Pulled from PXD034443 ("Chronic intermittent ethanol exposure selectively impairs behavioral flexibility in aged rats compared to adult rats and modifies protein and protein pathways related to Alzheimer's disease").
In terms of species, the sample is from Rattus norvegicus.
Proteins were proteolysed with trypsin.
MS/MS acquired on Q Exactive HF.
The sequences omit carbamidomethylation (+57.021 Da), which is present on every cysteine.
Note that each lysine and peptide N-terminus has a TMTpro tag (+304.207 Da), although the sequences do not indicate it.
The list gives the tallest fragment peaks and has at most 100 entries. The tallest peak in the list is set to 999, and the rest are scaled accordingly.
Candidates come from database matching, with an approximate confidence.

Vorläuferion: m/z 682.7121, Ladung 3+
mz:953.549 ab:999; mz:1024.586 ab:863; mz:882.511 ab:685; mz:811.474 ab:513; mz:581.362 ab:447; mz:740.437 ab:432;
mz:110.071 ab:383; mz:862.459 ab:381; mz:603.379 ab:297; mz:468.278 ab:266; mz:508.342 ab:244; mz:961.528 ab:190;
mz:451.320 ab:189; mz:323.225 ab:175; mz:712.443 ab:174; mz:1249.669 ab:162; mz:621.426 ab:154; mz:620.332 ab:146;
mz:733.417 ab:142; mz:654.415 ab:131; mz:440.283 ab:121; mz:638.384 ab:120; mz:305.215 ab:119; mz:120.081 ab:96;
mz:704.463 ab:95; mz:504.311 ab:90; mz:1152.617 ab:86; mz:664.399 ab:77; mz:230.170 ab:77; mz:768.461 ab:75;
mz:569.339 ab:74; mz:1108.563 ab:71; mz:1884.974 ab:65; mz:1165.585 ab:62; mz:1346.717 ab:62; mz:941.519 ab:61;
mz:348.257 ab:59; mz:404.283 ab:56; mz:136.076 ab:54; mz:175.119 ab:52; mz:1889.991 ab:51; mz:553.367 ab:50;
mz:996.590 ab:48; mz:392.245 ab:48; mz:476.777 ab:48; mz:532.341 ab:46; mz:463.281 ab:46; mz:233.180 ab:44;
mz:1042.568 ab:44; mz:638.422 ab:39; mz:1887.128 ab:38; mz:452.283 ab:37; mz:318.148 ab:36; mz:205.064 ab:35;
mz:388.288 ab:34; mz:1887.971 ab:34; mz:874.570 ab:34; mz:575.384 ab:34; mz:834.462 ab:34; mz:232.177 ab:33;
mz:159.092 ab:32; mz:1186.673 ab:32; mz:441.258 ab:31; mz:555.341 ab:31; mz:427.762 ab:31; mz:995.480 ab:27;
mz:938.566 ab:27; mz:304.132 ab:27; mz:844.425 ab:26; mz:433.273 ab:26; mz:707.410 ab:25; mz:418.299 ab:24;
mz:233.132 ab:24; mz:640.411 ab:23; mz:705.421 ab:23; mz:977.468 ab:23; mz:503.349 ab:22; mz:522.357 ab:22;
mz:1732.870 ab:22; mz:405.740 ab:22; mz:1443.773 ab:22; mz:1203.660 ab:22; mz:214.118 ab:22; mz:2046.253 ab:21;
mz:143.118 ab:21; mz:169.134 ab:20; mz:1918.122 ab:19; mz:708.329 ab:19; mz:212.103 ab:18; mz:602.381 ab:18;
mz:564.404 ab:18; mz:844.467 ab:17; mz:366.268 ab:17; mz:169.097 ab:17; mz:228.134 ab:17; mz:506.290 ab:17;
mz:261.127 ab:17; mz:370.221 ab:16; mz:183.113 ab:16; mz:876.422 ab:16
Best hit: SGGNLEVM[Oxidation]GLM[Oxidation]LGK (confidence 0.99)
Calculated monoisotopic mass: 2045.1146 Da
Error: -0.1 ppm
Share of listed intensity explained: 20%
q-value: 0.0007
Protein: COP9 signalosome complex subunit 5 (Cops5, F7EUU4)
Observed mass: 2045.114 Da
Order not fixed by the main ion series: none
Assignments: y1 (451.32); y2 (508.34); y3 (621.43); y4 (768.46); y6 (938.57); b1 (392.25); b3 (506.29); b4 (620.33); b5 (733.42); b6 (862.46); b7 (961.53); b8 (1108.56); b9 (1165.59); y4-CH4SO (704.46); y6-CH4SO (874.57); a5 (705.42); a6 (834.46); cleaved tag (305.22)